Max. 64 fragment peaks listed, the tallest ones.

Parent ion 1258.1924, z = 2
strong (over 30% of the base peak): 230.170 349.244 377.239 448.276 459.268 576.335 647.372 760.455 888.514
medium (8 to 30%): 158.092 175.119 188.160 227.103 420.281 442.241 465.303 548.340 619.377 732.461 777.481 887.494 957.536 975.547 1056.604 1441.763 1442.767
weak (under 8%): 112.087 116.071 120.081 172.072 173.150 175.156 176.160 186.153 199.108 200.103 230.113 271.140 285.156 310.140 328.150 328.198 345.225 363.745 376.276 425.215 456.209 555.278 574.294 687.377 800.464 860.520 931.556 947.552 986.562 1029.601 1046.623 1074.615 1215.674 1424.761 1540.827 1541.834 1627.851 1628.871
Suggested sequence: [TMT6plex]-FAQALQSVPETQVSILDNGLR
Confidence: 99%
Other possibilities: n/a
Monoisotopic mass: 2514.3645 Da
Bonds covered: 17 of 20
Taxon: Mus musculus
Measured neutral mass: 2514.370 Da
Order not fixed by the main ion series: P9-E10, T11-Q12, G19-L20
Fragment assignments: 112.087 -> R-NH3 immonium, 120.081 -> F immonium, 158.092 -> y1-NH3, 172.072 -> internal NG, 175.119 -> y1, 199.108 -> internal PE-CO, 200.103 -> internal AQ, 227.103 -> internal PE, 230.113 -> internal TQ, 230.170 -> tag ion, 271.140 -> internal AQA, 285.156 -> internal NGL, 310.140 -> internal PET-H2O, 328.150 -> internal PET, 328.198 -> y3-NH3, 345.225 -> y3, 349.244 -> a1, 377.239 -> b1, 420.281 -> a2, 442.241 -> y4-NH3, 448.276 -> b2, 456.209 -> internal PETQ, 459.268 -> y4, 548.340 -> a3, 555.278 -> internal PETQV, 574.294 -> y5, 576.335 -> b3, 619.377 -> a4, 647.372 -> b4, 687.377 -> y6, 732.461 -> a5, 760.455 -> b5, 800.464 -> y7, 860.520 -> a6, 887.494 -> y8, 888.514 -> b6, 947.552 -> a7, 957.536 -> b7-H2O, 975.547 -> b7, 986.562 -> y9, 1046.623 -> a8, 1056.604 -> b8-H2O, 1074.615 -> b8, 1215.674 -> y11, 1441.763 -> y13, 1442.767 -> y13 isotope, 1540.827 -> y14, 1541.834 -> y14 isotope, 1627.851 -> y15, 1628.871 -> b13

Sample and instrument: This sample is of Mus musculus origin. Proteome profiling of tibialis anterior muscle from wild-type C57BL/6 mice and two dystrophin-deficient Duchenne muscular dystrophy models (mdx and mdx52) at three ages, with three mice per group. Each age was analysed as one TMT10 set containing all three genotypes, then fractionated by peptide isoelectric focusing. Experimental condition: strain: C57BL/6 background; material: tibialis anterior muscle; health: mixed: healthy and Duchenne muscular dystrophy models; time: 16 weeks of age; multiplexed genotypes: wild type, mdx, mdx52 (3 mice each); fraction: IEF fraction 36. Enzymatic digestion was performed using trypsin. These are HCD spectra acquired on Q Exactive.